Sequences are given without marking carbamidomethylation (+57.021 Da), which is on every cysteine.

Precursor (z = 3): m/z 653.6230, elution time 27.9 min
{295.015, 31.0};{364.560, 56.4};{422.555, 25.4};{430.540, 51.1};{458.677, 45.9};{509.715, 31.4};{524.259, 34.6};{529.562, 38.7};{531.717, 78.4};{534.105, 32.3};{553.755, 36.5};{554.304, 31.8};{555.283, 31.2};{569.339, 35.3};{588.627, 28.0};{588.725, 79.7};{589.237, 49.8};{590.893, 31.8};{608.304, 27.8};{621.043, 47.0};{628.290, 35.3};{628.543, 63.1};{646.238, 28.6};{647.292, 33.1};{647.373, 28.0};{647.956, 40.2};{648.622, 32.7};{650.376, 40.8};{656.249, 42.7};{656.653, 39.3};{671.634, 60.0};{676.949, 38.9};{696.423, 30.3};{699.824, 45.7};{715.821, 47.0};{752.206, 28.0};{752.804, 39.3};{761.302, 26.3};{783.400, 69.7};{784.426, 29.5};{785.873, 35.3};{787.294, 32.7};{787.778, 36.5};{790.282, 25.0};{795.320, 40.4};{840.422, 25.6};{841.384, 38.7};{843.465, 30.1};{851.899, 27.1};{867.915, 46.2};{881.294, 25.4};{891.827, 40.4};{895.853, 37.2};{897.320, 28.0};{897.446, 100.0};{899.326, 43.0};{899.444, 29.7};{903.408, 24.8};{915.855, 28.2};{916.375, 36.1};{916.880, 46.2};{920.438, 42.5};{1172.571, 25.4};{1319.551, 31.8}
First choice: TREPALDGGFQMHY(+79.97)EK
Assignment confidence: 0.90
Competing matches: none in contention
Modifications: phosphorylation on Y14 | Monoisotopic mass: 1957.8394 Da | Precursor mass error: +4.0 ppm | Cleavages seen: 7 of 15 | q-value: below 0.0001 | Protein match: EP300-interacting inhibitor of differentiation 1 (EID1, Q9Y6B2) | Position in protein: 138-153 | Taxon: Homo sapiens | Order not fixed by the main ion series: T1-A5, F10-Q11, H13-K16
What each peak is: {"y4": 656.249, "y5": 787.294, "y7^2": 531.717, "y9^2": 588.725, "y10^2": 646.238, "b5": 555.283, "b7": 783.400, "b8": 840.422, "b9": 897.446, "b11": 1172.571, "y6-18": 897.320, "p-17^3": 647.956}

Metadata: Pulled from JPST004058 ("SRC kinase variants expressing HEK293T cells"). Sample origin: Homo sapiens. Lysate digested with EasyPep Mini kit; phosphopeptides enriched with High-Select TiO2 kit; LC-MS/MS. Experimental condition: strain: HEK293T; material: cell lysate; extract: TiO2 phosphopeptide enrichment. Digestion enzyme: trypsin.